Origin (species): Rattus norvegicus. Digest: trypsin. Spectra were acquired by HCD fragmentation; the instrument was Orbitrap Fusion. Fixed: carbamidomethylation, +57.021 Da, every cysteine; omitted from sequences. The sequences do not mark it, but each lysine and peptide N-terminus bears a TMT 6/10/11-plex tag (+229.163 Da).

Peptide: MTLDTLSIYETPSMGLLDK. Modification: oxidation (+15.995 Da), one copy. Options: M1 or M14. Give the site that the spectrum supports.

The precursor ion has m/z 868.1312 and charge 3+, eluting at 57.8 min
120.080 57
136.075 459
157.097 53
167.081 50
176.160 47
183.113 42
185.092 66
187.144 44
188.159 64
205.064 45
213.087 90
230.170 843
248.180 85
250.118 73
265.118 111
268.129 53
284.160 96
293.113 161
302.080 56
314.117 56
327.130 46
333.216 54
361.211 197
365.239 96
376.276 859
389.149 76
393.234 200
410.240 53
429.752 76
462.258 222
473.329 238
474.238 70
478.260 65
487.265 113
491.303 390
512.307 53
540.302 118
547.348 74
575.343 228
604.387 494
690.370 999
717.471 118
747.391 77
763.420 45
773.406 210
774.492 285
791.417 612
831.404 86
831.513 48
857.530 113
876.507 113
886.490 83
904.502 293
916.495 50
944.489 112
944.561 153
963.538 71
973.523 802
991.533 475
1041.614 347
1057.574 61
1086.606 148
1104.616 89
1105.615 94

b_4 at 690.370, b_5 at 791.417 and b_7 at 991.533 will fit M14 but will not fit M1. The modification is on M14: MTLDTLSIYETPSM(+15.99)GLLDK.

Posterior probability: 99%
Explained peaks:
| m/z | ion |
|---|---|
| 376.276 | y_1 |
| 491.303 | y_2 |
| 604.387 | y_3 |
| 717.471 | y_4 |
| 774.492 | y_5 |
| 1105.615 | y_8 |
| 361.211 | b_1 |
| 462.258 | b_2 |
| 575.343 | b_3 |
| 690.370 | b_4 |
| 791.417 | b_5 |
| 904.502 | b_6 |
| 991.533 | b_7 |
| 1104.616 | b_8 |
| 857.530 | y_6-CH4SO |
| 944.561 | y_7-CH4SO |
| 1041.614 | y_8-CH4SO |
| 773.406 | b_5-H2O |
| 886.490 | b_6-H2O |
| 973.523 | b_7-H2O |
| 1086.606 | b_8-H2O |
| 333.216 | a_1 |
| 547.348 | a_3 |
| 763.420 | a_5 |
| 876.507 | a_6 |
| 963.538 | a_7 |
| 157.097 | internal PS-CO |
| 167.081 | internal PS-H2O |
| 185.092 | internal PS |
| 205.064 | internal M(+15.99)G |
| 265.118 | internal YE-CO |
| 293.113 | internal YE |
| 389.149 | internal PSM(+15.99)G |
| 136.075 | immonium Y |
| 230.170 | tag ion |